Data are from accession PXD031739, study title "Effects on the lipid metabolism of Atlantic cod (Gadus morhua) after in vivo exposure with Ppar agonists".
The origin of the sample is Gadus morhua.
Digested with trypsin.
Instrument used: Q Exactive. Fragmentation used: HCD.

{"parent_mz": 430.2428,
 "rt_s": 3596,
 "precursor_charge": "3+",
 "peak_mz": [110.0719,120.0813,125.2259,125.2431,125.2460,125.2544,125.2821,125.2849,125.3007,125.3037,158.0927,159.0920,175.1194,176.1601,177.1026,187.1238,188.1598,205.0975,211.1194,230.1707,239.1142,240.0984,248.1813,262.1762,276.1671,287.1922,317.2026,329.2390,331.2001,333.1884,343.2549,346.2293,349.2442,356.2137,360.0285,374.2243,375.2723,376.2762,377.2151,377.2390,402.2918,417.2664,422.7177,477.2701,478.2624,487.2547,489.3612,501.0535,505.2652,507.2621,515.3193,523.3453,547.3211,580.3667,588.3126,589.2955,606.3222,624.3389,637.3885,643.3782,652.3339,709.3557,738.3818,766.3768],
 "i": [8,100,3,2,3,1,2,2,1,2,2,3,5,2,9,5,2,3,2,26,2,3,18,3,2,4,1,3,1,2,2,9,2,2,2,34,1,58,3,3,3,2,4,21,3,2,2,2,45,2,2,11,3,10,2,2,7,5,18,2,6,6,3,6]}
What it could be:
#1 [+229.1629]-GSMFGGFK[+229.1629], 0.99
Modifications: a TMT 6/10/11-plex tag on the N-terminus and a TMT 6/10/11-plex tag on K8 | Precursor error: +1.1 ppm | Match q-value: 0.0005 | Taxon: Gadus morhua | Residues whose order the peaks leave open: none
Ions assigned:
m/z 376.28: y1 +K[+229.1629]
m/z 523.35: y2 +F
m/z 262.18: y2^2+
m/z 580.37: y3 +G
m/z 637.39: y4 +G
m/z 287.19: b1 +[+229.1629]-G
m/z 374.22: b2 +S
m/z 505.27: b3 +M
m/z 652.33: b4 +F
m/z 709.36: b5 +G
m/z 766.38: b6 +G
m/z 356.21: b2-H2O
m/z 487.25: b3-H2O
m/z 346.23: a2
m/z 477.27: a3
m/z 624.34: a4
m/z 738.38: a6
m/z 177.10: int FG-CO
m/z 205.10: int FG
m/z 120.08: immonium F
m/z 230.17: whole tag